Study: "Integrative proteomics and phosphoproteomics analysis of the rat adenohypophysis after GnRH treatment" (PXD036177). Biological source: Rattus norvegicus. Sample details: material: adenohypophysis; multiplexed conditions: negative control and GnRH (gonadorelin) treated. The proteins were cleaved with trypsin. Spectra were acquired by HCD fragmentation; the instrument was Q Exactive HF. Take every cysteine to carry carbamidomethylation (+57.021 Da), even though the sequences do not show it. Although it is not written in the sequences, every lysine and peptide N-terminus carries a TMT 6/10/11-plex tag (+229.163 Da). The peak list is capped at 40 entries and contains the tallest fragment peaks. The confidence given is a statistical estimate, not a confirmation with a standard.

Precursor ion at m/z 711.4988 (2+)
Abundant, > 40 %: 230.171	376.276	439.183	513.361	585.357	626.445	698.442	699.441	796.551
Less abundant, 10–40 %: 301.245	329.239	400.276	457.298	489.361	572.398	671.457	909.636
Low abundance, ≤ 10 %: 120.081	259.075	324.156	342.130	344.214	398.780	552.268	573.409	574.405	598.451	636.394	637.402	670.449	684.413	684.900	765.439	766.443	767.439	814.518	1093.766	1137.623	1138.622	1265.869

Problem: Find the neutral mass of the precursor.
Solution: 1420.983 Da, found by subtracting 1.00728 from the m/z and multiplying the difference by 2.

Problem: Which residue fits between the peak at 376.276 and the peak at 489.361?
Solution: Gap of 113.085 observed, consistent with residue mass 113.084 for leucine or isoleucine (L/I).

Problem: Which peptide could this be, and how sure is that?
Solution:
1. VALLPPILK	near certain

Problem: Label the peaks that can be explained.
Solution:
* 376.276 = y1 +K
* 489.361 = y2 +L
* 796.551 = y5 +PPI
* 398.780 = y5 2+
* 909.636 = y6 +L
* 1093.766 = y8 +AL
* 329.239 = b1 +V
* 400.276 = b2 +A
* 513.361 = b3 +L
* 626.445 = b4 +L
* 301.245 = a1
* 598.451 = a4
* 230.171 = whole tag

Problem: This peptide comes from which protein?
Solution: Capping protein regulator and myosin 1 linker 1 (Carmil1, A0A8I6A2B1), residues 1300 to 1308; number of other genes with the same peptide: 1.